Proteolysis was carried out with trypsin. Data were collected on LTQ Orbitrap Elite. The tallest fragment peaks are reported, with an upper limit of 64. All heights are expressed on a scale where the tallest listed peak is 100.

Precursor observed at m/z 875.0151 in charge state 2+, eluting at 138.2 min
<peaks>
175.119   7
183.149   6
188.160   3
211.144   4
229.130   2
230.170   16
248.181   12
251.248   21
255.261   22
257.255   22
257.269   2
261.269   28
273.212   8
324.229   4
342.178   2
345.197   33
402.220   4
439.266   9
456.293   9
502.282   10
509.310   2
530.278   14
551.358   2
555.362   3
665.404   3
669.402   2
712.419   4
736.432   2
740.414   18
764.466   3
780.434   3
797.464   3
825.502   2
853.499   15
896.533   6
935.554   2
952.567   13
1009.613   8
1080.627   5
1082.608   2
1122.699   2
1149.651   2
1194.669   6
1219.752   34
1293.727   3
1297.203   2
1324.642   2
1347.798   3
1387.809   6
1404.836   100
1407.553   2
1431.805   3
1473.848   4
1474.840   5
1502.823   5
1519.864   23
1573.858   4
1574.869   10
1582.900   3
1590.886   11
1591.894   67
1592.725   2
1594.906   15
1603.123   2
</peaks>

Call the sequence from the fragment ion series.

A precursor at m/z 875.0151 with charge 2+ means a neutral mass of 1748.016 Da.

y series, C-terminal end first, starting from the mass of water plus a proton (19.018):
y1 175.119: +156.101 = R
y 456.293: +281.174 = residues left unassigned
y 555.362: +99.069 = V
y 669.402: +114.040 = N
y 797.464: +128.062 = Q
y 896.533: +99.069 = V
y 1009.613: +113.080 = L/I
y 1122.699: +113.086 = L/I
y 1219.752: +97.053 = P
y 1404.836: +185.084 = a mass that would fit A + N, or G + Q
Last y ion to MH+: 344.19 = a mass that would fit D, after taking off the terminal +229.16

b ladder as read from the N-terminus, with a proton (1.007) as the base:
b1 345.197: +344.190 = a mass that would fit D, after taking off the terminal +229.16
b2 402.220: +57.023 = G
b3 530.278: +128.058 = Q
b5 740.414: +210.136 = a mass that would fit L/I + P
b6 853.499: +113.085 = L/I
b7 952.567: +99.068 = V
b8 1080.627: +128.060 = Q
b9 1194.669: +114.042 = N
b10 1293.727: +99.058 = V

Result: <344.190>GQPLLVQNV<281.174>R, incomplete where a mass is shown. Leu and Ile weigh the same, so both are written L.

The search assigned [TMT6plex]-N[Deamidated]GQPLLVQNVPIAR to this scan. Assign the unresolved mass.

The gap of 344.190 is [TMT6plex]-N[Deamidated], calculated 344.190.
The gap of 281.174 is PIA, calculated 281.174.
Peptide mass: 1748.015 Da (calculated).

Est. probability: 0.99
Ion assignments: 175.119 -> y1, 183.149 -> int PL-28, 211.144 -> int PL, 229.130 -> y2-17, 230.170 -> intact tag, 324.229 -> int PLL, 342.178 -> int VQN, 345.197 -> b1, 402.220 -> b2, 439.266 -> y4-17, 456.293 -> y4, 502.282 -> a3, 530.278 -> b3, 551.358 -> int PLLVQ, 555.362 -> y5, 669.402 -> y6, 712.419 -> a5, 740.414 -> b5, 780.434 -> y7-17, 797.464 -> y7, 825.502 -> a6, 853.499 -> b6, 896.533 -> y8, 952.567 -> b7, 1009.613 -> y9, 1080.627 -> b8, 1122.699 -> y10, 1194.669 -> b9, 1219.752 -> y11, 1293.727 -> b10, 1387.809 -> y13-17, 1404.836 -> y13